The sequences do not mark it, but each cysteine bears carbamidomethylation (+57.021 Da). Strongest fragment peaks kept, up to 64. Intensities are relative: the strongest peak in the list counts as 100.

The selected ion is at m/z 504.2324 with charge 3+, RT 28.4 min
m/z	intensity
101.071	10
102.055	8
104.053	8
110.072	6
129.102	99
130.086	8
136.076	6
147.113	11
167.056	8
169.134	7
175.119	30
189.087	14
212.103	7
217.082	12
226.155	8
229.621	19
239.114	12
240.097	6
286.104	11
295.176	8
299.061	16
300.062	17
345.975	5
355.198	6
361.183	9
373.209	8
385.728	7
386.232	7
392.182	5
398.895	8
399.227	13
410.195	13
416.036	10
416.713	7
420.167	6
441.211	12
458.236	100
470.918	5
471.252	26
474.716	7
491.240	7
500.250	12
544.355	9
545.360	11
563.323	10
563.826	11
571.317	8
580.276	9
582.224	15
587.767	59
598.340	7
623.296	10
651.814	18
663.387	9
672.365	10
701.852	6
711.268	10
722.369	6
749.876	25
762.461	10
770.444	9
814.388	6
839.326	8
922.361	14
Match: THNNDEQTLPGER
Reliability: 0.99
Calculated monoisotopic mass: 1509.6808 Da; Precursor mass error: -3.6 ppm; Share of listed intensity explained: 31%; Backbone bonds with an ion: 8 of 12; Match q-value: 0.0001; Measured neutral mass: 1509.675 Da; Stretches of unproven order: T1-H2, N3-D5, G11-E12
Fragment ions: 101.071 = immonium Q; 102.055 = immonium E; 110.072 = immonium H; 175.119 = y1+; 229.621 = y4++; 239.114 = b2+; 361.183 = y3+; 420.167 = b7++; 441.211 = y4-NH3+; 458.236 = y4+; 571.317 = y5+; 582.224 = b5+; 672.365 = y6+; 711.268 = b6+; 839.326 = b7+; 922.361 = b8-H2O+

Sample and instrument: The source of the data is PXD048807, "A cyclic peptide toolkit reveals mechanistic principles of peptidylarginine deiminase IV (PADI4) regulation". The sample was obtained from Mus musculus. The enzyme used for digestion was trypsin. Tandem mass spectra were obtained on Q Exactive by means of HCD fragmentation.